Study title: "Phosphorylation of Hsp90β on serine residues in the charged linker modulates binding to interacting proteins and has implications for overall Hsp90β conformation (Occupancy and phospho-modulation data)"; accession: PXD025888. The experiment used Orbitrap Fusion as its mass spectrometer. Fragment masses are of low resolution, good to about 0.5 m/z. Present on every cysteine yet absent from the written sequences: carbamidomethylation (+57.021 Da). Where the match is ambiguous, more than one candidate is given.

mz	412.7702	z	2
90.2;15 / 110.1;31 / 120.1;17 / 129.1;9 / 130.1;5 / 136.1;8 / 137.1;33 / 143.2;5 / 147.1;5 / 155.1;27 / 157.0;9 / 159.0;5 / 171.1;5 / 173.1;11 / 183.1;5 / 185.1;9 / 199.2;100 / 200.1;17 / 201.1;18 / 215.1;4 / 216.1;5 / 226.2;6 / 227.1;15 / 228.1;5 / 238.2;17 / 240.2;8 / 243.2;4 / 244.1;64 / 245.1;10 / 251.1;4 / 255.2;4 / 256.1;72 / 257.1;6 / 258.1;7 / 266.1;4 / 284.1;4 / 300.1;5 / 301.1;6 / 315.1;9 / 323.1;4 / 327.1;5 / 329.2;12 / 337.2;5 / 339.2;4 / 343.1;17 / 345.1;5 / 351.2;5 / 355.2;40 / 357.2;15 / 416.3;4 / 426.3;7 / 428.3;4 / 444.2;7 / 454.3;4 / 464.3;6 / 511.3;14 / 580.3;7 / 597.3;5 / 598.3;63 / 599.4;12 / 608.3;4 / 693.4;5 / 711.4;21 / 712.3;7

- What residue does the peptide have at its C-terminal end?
  Residue: lysine (K).

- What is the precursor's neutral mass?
  Neutral mass: 823.526 Da; formula: (m/z − 1.00728) × 2.

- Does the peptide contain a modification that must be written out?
  Yes. To report: a heavy SILAC label on K8.

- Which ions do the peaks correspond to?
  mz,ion
155.1,y1 +K[Label:13C(6)15N(2)]
256.1,y2 +T
355.2,y3 +V
454.3,y4 +V
511.3,y5 +G
598.3,y6 +S
711.4,y7 +L
227.1,b2 +IL
137.1,y1-H2O
238.2,y2-H2O
337.2,y3-H2O
580.3,y6-H2O
693.4,y7-H2O
199.2,a2
343.1,a4
599.4,y6 M+1
712.3,y7 M+1

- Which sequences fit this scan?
  ILSGVVTK[Label:13C(6)15N(2)] (very high)

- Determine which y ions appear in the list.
  y1, y2, y3, y4, y5, y6 and y7.

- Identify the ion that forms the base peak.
  The peak at m/z 199.2 comes from a2, that is, the first 2 residues (IL), charge 1+, minus CO.

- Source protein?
  Small ribosomal subunit protein uS17 (RPS11, P62280), residues 72 to 79.

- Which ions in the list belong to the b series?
  b2.